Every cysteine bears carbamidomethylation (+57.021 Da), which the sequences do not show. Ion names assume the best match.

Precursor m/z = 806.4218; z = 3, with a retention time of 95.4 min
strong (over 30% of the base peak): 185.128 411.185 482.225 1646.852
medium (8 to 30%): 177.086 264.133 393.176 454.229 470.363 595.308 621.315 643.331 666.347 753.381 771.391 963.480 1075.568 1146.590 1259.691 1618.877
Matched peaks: 177.086: y2, 411.185: int(PPSE), 482.225: int(PPSEA), 595.308: int(PPSEAL), 643.331: b5, 753.381: y8-18, 771.391: y8, 1075.568: b9, 1146.590: b10, 1259.691: b11, 1618.877: a15, 1646.852: b15
Proposed sequence: RKGWDYGVIALSTQAPPSEALAS - 0.90
Mods: none; Theoretical neutral mass: 2416.2387 Da; Mass error: +2.0 ppm; Precursor neutral mass: 2416.244 Da

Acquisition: Sample from Microbacterium sp. Conditions of this sample: strain: Viu2A. Digestion enzyme: trypsin. Mass spectrometer: Q Exactive HF.